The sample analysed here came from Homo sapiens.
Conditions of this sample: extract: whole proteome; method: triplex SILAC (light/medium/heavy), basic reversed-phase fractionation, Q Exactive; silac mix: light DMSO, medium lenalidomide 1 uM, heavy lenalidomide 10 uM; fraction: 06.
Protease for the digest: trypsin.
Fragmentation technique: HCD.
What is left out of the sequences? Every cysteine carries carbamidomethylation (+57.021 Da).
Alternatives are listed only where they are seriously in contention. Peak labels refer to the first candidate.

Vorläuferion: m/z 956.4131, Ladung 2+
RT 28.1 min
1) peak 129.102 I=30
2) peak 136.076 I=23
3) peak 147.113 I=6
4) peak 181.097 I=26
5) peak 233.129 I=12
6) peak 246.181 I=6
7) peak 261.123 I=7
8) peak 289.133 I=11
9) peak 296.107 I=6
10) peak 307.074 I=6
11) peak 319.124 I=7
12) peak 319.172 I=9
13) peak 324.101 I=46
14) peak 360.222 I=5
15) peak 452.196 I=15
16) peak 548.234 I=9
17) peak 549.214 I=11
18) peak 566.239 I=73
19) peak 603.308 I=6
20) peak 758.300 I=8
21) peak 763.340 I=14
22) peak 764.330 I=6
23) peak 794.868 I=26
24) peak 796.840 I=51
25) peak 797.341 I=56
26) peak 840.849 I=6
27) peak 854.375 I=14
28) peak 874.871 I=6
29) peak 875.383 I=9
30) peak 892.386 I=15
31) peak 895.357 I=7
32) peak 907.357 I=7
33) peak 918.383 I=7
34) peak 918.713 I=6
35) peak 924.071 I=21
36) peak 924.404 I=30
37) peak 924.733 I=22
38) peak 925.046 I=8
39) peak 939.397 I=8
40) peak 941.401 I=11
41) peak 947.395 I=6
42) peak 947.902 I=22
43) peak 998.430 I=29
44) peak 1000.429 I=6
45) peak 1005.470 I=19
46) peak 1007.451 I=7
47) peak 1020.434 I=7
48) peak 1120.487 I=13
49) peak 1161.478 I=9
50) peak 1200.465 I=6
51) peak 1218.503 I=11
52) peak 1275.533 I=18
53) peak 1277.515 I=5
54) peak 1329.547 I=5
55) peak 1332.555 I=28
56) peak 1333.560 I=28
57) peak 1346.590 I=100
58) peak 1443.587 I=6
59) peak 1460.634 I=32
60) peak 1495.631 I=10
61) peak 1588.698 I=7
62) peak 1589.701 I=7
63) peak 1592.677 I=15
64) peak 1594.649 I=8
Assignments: 147.113 y1, 246.181 y2, 360.222 y3, 603.308 y5, 763.340 y6, 892.386 y7, 1005.470 y8, 1120.487 y9, 1346.590 y11, 1460.634 y12, 794.868 y13²⁺, 874.871 y14²⁺, 324.101 b2, 452.196 b3, 566.239 b4, 907.357 b7, 1020.434 b8, 129.102 y1-H2O, 1329.547 y11-NH3, 1443.587 y12-NH3, 548.234 b4-H2O, 549.214 b4-NH3, 296.107 a2, 947.902 p-NH3²⁺, 289.133 int(CK), 136.076 imm Y
Suggested sequence: YCKNPEDLECNENVK (99%)
Mods: only the fixed ones; Elemental formula: C78H122N22O30S2; Calculated mass: 1910.8139 Da; Precursor error: -1.2 ppm; Share of listed intensity explained: 49%; Bonds covered: 12 of 14; Source protein: Histone-lysine N-methyltransferase SETD2 (SETD2, Q9BYW2); Order not fixed by the main ion series: P5-E6, N11-E12